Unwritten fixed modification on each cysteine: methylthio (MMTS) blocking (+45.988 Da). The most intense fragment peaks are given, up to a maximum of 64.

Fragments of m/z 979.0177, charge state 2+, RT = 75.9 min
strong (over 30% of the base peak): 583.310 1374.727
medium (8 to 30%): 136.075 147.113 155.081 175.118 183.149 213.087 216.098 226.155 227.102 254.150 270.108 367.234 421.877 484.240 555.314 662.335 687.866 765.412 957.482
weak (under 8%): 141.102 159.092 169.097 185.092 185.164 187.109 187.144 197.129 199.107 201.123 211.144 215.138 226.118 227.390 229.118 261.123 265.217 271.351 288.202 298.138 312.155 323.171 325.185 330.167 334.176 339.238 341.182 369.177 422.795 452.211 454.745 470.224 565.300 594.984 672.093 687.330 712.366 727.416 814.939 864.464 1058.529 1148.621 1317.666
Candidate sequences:
#1 LTDPGVPEALQAAYAE[Methyl]LGK (0.35)
#2 something unlisted (0.65)
Precursor neutral mass: 1956.021 Da
What each peak is:
136.075,imm(Y)
147.113,y1
155.081,internal PG
185.092,internal DP-CO
187.109,y2-NH3
187.144,a2
197.129,b2-H2O
199.107,internal PE-CO
213.087,internal DP
215.138,b2
227.102,internal PE
254.150,internal PGV
270.108,internal DPG
298.138,internal PEA
312.155,b3-H2O
330.167,b3
369.177,internal DPGV
484.240,b5
555.314,a6
565.300,b6-H2O
583.310,b6
687.866,y13^2
765.412,y7
1148.621,y11
1374.727,y13

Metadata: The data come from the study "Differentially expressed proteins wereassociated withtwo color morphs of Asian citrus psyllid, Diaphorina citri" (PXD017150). Derived from Diaphorina citri. Whole psyllids cryoground, TCA/acetone precipitation, urea/TEAB resuspension, DTT reduction, MMTS alkylation, trypsin digestion, MCX SPE cleanup; LC-MS/MS on a Q Exactive. Digestion was done with trypsin. Instrument = Q Exactive.